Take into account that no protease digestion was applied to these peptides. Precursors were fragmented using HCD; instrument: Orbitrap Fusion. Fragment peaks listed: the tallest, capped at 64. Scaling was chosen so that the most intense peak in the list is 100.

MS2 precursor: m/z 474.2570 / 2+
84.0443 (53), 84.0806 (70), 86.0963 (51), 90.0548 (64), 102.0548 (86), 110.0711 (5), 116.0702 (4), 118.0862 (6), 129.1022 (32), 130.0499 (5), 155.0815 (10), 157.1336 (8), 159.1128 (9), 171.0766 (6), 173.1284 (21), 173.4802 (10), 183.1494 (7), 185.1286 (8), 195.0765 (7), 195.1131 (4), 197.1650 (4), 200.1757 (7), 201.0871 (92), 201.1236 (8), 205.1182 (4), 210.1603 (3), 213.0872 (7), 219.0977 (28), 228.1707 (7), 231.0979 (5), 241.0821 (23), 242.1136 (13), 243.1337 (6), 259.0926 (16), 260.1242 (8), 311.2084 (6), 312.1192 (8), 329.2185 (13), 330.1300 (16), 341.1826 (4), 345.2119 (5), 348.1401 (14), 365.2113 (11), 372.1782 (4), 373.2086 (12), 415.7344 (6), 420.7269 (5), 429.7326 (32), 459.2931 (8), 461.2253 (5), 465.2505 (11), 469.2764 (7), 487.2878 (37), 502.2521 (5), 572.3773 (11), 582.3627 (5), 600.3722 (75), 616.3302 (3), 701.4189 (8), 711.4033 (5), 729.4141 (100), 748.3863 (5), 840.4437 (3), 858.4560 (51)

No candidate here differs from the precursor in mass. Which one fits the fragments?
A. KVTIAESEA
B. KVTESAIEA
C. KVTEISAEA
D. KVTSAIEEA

KVTSAIEEA, candidate D.

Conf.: 99%
Explained peaks: 84.0443 is immonium E-H2O, 84.0806 is immonium K-NH3, 86.0963 is immonium L/I, 90.0548 is y1, 102.0548 is immonium E, 157.1336 is int. AI-CO, 173.1284 is int. VT-CO, 185.1286 is int. AI, 200.1757 is a2, 201.0871 is y2-H2O, 201.1236 is int. VT, 210.1603 is b2-H2O, 219.0977 is y2, 228.1707 is b2, 231.0979 is int. EE-CO, 241.0821 is int. EE-H2O, 242.1136 is int. TSA-H2O, 243.1337 is int. IE, 259.0926 is int. EE, 260.1242 is int. TSA, 311.2084 is b3-H2O, 329.2185 is b3, 330.1300 is y3-H2O, 348.1401 is y3, 365.2113 is b7 2+, 372.1782 is int. IEE, 373.2086 is int. TSAI, 420.7269 is b8-H2O 2+, 429.7326 is b8 2+, 459.2931 is a5, 461.2253 is y4, 465.2505 is p-H2O 2+, 469.2764 is b5-H2O, 487.2878 is b5, 572.3773 is a6, 582.3627 is b6-H2O, 600.3722 is b6, 701.4189 is a7, 711.4033 is b7-H2O, 729.4141 is b7, 840.4437 is b8-H2O, 858.4560 is b8